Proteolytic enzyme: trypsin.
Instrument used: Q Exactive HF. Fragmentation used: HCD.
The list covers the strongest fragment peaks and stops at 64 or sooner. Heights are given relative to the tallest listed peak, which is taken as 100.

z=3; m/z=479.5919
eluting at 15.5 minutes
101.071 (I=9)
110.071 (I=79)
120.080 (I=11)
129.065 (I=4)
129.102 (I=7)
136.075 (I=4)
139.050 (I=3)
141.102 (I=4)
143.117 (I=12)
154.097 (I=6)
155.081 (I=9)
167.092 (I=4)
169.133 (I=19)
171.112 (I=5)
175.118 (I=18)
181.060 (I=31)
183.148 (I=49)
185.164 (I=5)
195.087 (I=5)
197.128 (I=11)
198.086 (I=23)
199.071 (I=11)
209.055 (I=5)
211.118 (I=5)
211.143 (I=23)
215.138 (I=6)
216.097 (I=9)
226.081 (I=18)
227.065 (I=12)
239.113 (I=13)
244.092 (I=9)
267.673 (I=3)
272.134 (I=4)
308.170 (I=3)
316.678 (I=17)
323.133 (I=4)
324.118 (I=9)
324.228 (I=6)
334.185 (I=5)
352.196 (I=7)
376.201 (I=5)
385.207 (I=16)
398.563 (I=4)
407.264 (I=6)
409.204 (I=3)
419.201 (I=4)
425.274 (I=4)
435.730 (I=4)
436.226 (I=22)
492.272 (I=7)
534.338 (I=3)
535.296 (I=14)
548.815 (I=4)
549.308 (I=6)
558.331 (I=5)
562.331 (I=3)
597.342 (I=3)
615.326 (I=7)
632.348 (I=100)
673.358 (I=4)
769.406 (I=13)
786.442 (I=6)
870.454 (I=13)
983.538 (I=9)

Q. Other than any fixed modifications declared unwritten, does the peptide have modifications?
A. The answer is no.

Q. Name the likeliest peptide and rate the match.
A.
1) QDPILTHPVFNR: 99%

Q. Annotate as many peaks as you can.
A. 101.071 (a1) | 110.071 (Imm-H) | 120.080 (Imm-F) | 169.133 (internal-PV-CO) | 175.118 (y1) | 183.148 (internal-PI-CO) | 197.128 (internal-PV) | 211.118 (internal-TH-CO) | 211.143 (internal-PI) | 215.138 (internal-LT) | 216.097 (a2) | 226.081 (b2-H2O) | 227.065 (b2-NH3) | 239.113 (internal-TH) | 244.092 (b2) | 272.134 (y2-NH3) | 316.678 (y5 2+) | 323.133 (b3-H2O) | 324.118 (b3-NH3) | 324.228 (internal-PIL) | 334.185 (internal-HPV) | 352.196 (internal-LTH) | 385.207 (y6 2+) | 398.563 (y10 3+) | 419.201 (y3-NH3) | 425.274 (internal-PILT) | 435.730 (y7 2+) | 436.226 (y3) | 492.272 (y8 2+) | 535.296 (y4) | 548.815 (y9 2+) | 562.331 (internal-PILTH) | 597.342 (y10 2+) | 615.326 (y5-NH3) | 632.348 (y5) | 769.406 (y6) | 870.454 (y7) | 983.538 (y8)